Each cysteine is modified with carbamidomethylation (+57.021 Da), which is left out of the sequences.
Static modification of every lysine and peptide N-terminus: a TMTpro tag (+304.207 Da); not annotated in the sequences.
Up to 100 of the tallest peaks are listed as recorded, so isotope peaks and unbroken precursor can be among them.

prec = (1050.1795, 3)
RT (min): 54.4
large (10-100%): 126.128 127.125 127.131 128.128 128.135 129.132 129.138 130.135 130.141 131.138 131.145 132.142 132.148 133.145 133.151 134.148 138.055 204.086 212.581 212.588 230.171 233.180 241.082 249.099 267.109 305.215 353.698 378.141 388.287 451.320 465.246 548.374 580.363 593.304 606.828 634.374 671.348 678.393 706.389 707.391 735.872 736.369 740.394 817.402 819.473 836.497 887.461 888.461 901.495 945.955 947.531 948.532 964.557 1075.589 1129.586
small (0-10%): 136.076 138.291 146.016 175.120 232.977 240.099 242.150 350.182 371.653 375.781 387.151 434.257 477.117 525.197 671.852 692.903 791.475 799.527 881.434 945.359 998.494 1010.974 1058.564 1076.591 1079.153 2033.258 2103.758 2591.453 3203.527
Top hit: CQLLQQHEEYQEELEFCEK
How sure: high
Monoisotopic mass: 3147.5138 Da
Precursor mass error: +0.9 ppm
Matched intensity: 77%
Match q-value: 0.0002
Taxon: Rattus norvegicus
Measured neutral mass: 3147.517 Da
Fragment matches:
126.128 tag reporter
127.125 tag reporter
127.131 tag reporter
128.128 tag reporter
128.135 tag reporter
129.132 tag reporter
129.138 tag reporter
130.135 tag reporter
130.141 tag reporter
131.138 tag reporter
131.145 tag reporter
132.142 tag reporter
132.148 tag reporter
133.145 tag reporter
133.151 tag reporter
134.148 tag reporter
136.076 imm. Y
242.150 QL internal
249.099 HE-18 internal
267.109 HE internal
305.215 cleaved tag
387.151 QEE internal
451.320 y1
465.246 b1
580.363 y2
593.304 b2
606.828 b7(2+)
671.348 b8(2+)
671.852 b8(2+) iso1
678.393 a3
706.389 b3
707.391 b3 iso1
735.872 b9(2+)
736.369 b9(2+) iso1
740.394 y3
791.475 a4
817.402 b10(2+)
819.473 b4
881.434 b11(2+)
887.461 y4
888.461 y4 iso1
945.955 b12(2+)
947.531 b5
948.532 b5 iso1
998.494 y5-18
1058.564 b6-17
1075.589 b6
1076.591 b6 iso1
1129.586 y6

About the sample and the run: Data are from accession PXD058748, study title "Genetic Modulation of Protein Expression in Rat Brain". Sample from Rattus norvegicus. Brain proteomes of two parental rat strains and 29 HXB/BXH recombinant inbred strains were profiled by TMT-based proteomics to map genetic regulation of protein expression. Runs are fractions of pooled TMT-labelled samples, so individual strains are mixed within each run. Experimental condition: material: whole brain. Peptides were generated by digestion with trypsin. Mass spectrometer Orbitrap Fusion, fragmentation HCD.